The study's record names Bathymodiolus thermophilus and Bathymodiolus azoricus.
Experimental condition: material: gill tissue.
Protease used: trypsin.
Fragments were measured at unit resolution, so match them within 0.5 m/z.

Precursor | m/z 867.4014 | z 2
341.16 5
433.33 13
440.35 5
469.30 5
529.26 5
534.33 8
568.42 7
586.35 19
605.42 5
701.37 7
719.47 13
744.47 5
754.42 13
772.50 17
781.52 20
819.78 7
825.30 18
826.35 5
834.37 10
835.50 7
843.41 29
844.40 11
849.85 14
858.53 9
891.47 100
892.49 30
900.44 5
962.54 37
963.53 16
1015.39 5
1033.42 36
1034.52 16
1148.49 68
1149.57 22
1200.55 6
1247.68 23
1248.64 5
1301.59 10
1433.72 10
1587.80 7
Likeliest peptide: TAQDAVDAAGDNATSAQK, probability 99%
Modifications: none
Elemental formula: C68H112N22O31
Theoretical neutral mass: 1732.7864 Da
Mass error: +1.1 ppm
Intensity explained: 91%
Bonds covered: 13 of 17
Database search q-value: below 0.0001
Precursor neutral mass: 1732.788 Da
Fragment assignments:
433.33,y4
534.33,y5
605.42,y6
719.47,y7
834.37,y8
891.47,y9
962.54,y10
1033.42,y11
1148.49,y12
1247.68,y13
1433.72,y15
781.52,y16++
586.35,b6
772.50,b8
843.41,b9
900.44,b10
1200.55,b13
1301.59,b14
1587.80,b17
469.30,b5-H2O
568.42,b6-H2O
754.42,b8-H2O
825.30,b9-H2O
744.47,a8
858.53,p-H2O++
844.40,b9 isotope
892.49,y9 isotope
963.53,y10 isotope
1034.52,y11 isotope
1149.57,y12 isotope
1248.64,y13 isotope